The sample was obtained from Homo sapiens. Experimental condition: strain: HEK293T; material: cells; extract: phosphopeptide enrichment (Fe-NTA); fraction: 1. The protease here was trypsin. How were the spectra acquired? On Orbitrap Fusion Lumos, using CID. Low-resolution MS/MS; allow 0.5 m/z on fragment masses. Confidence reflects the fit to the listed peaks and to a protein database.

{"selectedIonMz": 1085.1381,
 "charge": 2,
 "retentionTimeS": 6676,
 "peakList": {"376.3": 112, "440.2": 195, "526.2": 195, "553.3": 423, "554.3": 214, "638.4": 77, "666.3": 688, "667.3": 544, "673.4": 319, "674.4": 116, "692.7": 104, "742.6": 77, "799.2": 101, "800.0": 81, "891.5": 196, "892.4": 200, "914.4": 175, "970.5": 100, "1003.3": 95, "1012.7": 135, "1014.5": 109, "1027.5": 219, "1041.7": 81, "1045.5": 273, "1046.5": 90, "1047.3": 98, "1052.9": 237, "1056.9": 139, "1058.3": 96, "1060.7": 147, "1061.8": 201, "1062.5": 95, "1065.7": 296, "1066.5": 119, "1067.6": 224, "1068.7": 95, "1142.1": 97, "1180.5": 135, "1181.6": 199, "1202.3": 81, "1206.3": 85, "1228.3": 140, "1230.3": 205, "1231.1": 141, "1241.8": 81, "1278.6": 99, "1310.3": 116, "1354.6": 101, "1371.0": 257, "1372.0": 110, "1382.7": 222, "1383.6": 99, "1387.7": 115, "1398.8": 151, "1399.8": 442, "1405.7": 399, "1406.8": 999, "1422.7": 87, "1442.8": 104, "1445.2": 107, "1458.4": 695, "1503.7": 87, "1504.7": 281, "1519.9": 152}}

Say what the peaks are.
376.3 = y1 +K(tmt) | 673.4 = y4 +PTV | 1181.6 = y8 | 1278.6 = y9 +P | 1406.8 = y10 +Q | 1503.7 = y11 +P | 440.2 = b2 +(tmt)-PL | 553.3 = b3 +L | 666.3 = b4 +L | 891.5 = b6 +PQ | 742.6 = y5-H3PO4 | 1405.7 = y11-H3PO4 | 970.5 = b7-H2O | 1398.8 = b11-H3PO4 | 638.4 = a4 | 674.4 = y4 13C

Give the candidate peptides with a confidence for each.
(tmt)-PLLLPQPEVLS(ph)PTVK(tmt) (98%)

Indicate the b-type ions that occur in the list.
b2, b3, b4 and b6.

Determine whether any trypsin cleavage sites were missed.
No.

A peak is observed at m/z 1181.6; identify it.
What appears at m/z 1181.6 is y8, namely the last 8 residues (EVLSPTVK), charge 1+.